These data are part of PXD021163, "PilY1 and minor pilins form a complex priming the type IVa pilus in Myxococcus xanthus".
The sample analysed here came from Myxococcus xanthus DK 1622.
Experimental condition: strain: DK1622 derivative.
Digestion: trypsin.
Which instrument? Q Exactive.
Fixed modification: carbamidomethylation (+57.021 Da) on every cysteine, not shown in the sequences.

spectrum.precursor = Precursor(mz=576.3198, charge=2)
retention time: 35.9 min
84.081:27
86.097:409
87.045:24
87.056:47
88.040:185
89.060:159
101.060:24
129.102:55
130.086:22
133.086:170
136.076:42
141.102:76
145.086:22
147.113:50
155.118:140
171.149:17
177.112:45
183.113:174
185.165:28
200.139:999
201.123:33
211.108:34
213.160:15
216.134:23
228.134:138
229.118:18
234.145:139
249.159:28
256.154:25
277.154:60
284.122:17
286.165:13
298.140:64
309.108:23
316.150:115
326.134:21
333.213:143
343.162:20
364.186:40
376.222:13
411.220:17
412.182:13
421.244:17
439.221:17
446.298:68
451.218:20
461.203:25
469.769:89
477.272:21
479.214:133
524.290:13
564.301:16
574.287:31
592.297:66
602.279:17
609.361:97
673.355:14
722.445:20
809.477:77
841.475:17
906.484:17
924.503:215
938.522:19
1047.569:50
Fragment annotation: y1 +K (147.113), y2 +S (234.145), y3 +V (333.213), y4 +I (446.298), y5 +Y (609.361), y6 +I (722.445), y7 +S (809.477), y8 +D (924.503), b2 +NI (228.134), b3 +D (343.162), y1-H2O (129.102), y1-NH3 (130.086), y2-H2O (216.134), b2-NH3 (211.108), b3-NH3 (326.134), b4-H2O (412.182), a1 (87.056), a2 (200.139), internal SI-H2O (183.113), internal IV-CO (185.165), internal SI (201.123), internal IV (213.160), internal ID (229.118), internal IY-CO (249.159), internal IY (277.154), internal IDS-H2O (298.140), internal IDS (316.150), internal SIY (364.186), internal YIV (376.222), internal SIYI (477.272), internal DSIY (479.214), Imm-K-NH3 (84.081), Imm-L/I (86.097), Imm-D (88.040), Imm-Y (136.076)
Top candidate: NIDSIYIVSK
Certainty: 99%
Modifications: none | Chemical formula: C52H86N12O17 | Calculated monoisotopic mass: 1150.6234 Da | Explained intensity: 75% | Bonds covered: 8 of 9 | From protein: TonB-dependent receptor (MXAN_4746, Q1D365) | Protein's organism: Myxococcus xanthus | Neutral mass: 1150.625 Da | Residues the ladder does not order: N1-I2